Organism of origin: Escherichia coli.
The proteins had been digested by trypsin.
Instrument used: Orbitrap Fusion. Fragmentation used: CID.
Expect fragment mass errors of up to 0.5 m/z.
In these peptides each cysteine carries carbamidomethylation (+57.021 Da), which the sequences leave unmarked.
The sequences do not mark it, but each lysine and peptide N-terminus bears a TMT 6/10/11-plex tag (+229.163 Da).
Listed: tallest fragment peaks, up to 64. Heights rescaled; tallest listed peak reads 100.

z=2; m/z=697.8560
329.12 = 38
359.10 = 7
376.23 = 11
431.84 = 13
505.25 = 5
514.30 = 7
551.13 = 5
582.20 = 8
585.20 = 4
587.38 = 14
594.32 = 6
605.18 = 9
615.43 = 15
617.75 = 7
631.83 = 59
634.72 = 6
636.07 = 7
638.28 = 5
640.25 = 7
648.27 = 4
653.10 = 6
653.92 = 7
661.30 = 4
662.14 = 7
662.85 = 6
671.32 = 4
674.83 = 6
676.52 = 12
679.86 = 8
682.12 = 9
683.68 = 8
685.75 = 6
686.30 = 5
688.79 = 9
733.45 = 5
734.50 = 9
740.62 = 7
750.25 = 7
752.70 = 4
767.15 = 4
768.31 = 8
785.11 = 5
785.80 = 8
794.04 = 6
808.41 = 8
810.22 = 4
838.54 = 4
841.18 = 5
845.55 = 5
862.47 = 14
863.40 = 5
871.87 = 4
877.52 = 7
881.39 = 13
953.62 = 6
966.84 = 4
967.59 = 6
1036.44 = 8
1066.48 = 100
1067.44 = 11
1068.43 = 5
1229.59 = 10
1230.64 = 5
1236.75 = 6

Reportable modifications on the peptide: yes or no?
The answer is no.

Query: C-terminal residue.
Asparagine (N).

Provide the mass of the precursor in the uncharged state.
1393.697 Da [(m/z − 1.00728) × 2].

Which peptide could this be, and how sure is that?
  EPMFFGQPVN: 99%

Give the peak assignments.
1066.48 (b7), 329.12 (y3), 587.38 (b3), 881.39 (b5), 1067.44 (b7 iso1), 734.50 (b4), 688.79 (precursor-H2O^2+), 808.41 (y7), 1036.44 (y9), 359.10 (b1), 514.30 (y5), 661.30 (y6)

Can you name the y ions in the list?
y3, y5, y6, y7 and y9.

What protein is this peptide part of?
Ribonucleoside-diphosphate reductase 1 subunit beta (nrdB, P69925), residues 16 to 25.

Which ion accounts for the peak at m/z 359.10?
That's b1 at m/z 359.10, in other words the first residue (E), charge 1+.

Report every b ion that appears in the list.
b1, b3, b4, b5 and b7.